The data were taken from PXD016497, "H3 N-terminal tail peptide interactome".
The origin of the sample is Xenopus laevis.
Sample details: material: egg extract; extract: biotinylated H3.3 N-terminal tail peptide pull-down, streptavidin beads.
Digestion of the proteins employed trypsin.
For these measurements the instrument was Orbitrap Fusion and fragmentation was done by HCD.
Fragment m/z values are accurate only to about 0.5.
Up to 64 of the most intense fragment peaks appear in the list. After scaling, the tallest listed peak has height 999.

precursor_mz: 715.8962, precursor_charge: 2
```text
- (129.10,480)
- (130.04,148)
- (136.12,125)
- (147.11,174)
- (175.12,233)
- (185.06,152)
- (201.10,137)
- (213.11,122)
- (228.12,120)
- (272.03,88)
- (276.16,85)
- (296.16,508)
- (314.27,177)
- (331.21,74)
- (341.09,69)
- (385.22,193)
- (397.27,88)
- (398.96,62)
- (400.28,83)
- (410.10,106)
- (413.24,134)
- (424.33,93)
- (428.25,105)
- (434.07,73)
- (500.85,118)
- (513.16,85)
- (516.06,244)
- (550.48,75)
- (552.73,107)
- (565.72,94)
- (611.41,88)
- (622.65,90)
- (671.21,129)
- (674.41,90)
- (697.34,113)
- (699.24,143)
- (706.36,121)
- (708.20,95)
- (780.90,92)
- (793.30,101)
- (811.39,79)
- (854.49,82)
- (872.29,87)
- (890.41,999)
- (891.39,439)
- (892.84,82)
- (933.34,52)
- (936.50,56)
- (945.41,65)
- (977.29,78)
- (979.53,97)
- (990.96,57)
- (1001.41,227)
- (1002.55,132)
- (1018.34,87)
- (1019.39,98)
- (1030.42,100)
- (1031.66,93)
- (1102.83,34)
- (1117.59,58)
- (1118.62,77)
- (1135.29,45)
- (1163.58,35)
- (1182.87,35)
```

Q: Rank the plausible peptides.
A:
- LSLVQPSGGSASTVK	99%

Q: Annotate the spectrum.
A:
129.10,y1-H2O+
147.11,y1+
201.10,b2+
228.12,y2-H2O+
296.16,b3-H2O+
314.27,b3+
385.22,a4+
397.27,y9++
413.24,b4+
550.48,y12-H2O++
706.36,y8+
793.30,y9+
811.39,a9+
890.41,y10+
891.39,y10+ 13C
979.53,b11-H2O+
1117.59,y12+

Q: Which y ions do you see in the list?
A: y1, y8, y9, y10 and y12.